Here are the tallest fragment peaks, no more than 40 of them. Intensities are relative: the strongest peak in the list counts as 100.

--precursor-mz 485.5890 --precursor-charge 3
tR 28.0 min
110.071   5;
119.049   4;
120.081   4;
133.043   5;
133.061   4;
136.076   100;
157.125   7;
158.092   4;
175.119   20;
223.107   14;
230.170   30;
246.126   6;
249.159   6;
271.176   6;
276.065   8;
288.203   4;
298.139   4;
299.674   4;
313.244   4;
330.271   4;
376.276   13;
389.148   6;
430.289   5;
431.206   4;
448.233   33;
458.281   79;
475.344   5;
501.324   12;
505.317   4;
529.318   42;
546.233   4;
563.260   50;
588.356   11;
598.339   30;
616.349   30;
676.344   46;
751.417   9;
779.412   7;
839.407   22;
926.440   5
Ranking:
1) (+229.16)-K(+100.02)ASYLDC(+57.02)IR [0.90]
Formula: C60[13C]4H104N15[15N]O20S; Calculated monoisotopic mass: 1453.7438 Da; Mass error: +0.9 ppm; Backbone bonds with an ion: 8 of 8; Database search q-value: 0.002; Protein's organism: Homo sapiens; Residues the ladder does not order: none
Peak labels:
110.071   5 <?>;
119.049   4 <?>;
120.081   4 <?>;
133.043   5 <imm C(cam)>;
133.061   4 <?>;
136.076   100 <imm Y>;
157.125   7 <?>;
158.092   4 <y1-NH3>;
175.119   20 <y1>;
223.107   14 <?>;
230.170   30 <intact tag>;
246.126   6 <?>;
249.159   6 <?>;
271.176   6 <y2-NH3>;
276.065   8 <DC(+57.02) internal>;
288.203   4 <y2>;
298.139   4 <?>;
299.674   4 <b3-H2O++>;
313.244   4 <?>;
330.271   4 <?>;
376.276   13 <?>;
389.148   6 <LDC(+57.02) internal>;
430.289   5 <a1>;
431.206   4 <y3-NH3>;
448.233   33 <y3>;
458.281   79 <b1>;
475.344   5 <?>;
501.324   12 <a2>;
505.317   4 <?>;
529.318   42 <b2>;
546.233   4 <y4-NH3>;
563.260   50 <y4>;
588.356   11 <a3>;
598.339   30 <b3-H2O>;
616.349   30 <b3>;
676.344   46 <y5>;
751.417   9 <a4>;
779.412   7 <b4>;
839.407   22 <y6>;
926.440   5 <y7>

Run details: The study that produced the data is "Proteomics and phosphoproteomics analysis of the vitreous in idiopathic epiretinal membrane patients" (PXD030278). The sample material stems from Homo sapiens. The sample: material: vitreous humor. Cleavage enzyme: trypsin. These are HCD spectra acquired on Orbitrap Exploris 480.